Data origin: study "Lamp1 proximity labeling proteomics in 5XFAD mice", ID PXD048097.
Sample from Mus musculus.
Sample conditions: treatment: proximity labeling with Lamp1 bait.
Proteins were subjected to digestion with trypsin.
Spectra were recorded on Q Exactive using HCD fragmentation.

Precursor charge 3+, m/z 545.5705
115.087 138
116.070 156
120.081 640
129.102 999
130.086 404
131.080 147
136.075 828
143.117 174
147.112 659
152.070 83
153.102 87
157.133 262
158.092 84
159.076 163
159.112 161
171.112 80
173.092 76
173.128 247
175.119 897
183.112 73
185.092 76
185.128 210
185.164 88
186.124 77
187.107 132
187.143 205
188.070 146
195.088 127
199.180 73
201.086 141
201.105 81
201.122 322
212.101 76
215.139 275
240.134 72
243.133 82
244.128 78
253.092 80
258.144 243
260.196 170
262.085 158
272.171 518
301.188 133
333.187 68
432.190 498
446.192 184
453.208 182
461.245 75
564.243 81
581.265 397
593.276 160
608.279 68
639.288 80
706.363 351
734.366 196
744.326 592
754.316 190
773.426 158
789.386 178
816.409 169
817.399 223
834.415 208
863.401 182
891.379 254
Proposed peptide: FGYRDDHYQYDR
Est. probability: 99%
Precursor error: -0.8 ppm
Intensity explained: 34%
Bonds covered: 6 of 11
From protein: Protein piccolo (Pclo, Q9QYX7)
Ion assignments: imm. F (120.081), imm. Y (136.075), y1-NH3 (158.092), y1 (175.119), y6-H2O^2 (432.190), b7^2 (446.192), y3 (453.208), y4-NH3 (564.243), y4 (581.265), b5 (639.288), y5 (744.326), b6 (754.316), b7 (891.379)
Probable second peptide in the scan: SGLQLEETSK (2+, m/z 546.29): y1 (147.112), b3 (258.144), y5 (593.276), y6 (706.363), y7 (834.415)